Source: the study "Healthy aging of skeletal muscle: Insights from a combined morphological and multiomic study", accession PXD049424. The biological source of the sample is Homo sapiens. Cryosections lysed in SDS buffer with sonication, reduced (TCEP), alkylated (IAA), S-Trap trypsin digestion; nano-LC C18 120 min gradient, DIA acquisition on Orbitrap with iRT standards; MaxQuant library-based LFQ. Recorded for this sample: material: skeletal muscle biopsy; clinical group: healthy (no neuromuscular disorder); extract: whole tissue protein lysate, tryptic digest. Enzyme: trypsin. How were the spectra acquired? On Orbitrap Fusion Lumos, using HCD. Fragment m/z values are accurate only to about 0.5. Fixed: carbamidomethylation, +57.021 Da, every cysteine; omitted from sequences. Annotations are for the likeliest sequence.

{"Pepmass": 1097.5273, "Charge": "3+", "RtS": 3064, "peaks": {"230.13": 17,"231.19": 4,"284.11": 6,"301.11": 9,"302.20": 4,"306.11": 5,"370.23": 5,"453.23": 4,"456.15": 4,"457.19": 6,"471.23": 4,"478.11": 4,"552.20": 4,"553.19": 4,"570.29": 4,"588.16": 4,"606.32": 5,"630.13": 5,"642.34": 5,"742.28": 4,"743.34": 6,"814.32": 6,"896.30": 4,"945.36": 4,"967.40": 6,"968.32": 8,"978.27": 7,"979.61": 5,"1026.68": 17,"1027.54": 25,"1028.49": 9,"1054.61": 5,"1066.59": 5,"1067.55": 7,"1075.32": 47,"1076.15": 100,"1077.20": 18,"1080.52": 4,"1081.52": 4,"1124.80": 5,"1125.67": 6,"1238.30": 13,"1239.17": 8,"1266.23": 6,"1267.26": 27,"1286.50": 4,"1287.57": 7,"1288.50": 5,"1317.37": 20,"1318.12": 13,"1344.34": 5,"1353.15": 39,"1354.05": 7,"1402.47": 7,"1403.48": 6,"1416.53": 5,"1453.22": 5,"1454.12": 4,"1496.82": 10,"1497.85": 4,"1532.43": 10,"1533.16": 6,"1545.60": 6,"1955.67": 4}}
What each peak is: 306.11 y2+ +MR | 967.40 y9+ | 1286.50 y12+ +GYV | 978.27 y17++ | 1026.68 y18++ +P | 1075.32 y19++ +P | 1124.80 y20++ +V | 1266.23 y23++ +GPE | 230.13 b2+ +TQ | 301.11 b3+ +A | 588.16 b6+ +STV | 284.11 b3-NH3+ | 370.23 b4-H2O+ | 471.23 b5-H2O+ | 570.29 b6-H2O+ | 642.34 b7-NH3+ | 742.28 b8-H2O+ | 743.34 b8-NH3+
Leading candidate: TQASTVATGPEVPPPWKQEGYVASSSEAEMR
How sure: 90%
Chemical formula: C142H220N38O50S
Theoretical neutral mass: 3289.5561 Da
Error: +1.2 ppm
Share of listed intensity explained: 26%
Organism: Homo sapiens
Residues the ladder does not order: T1-Q2, S4-V6, A7-T8, G9-E11, P15-E19, G20-V22, A23-E29, M30-R31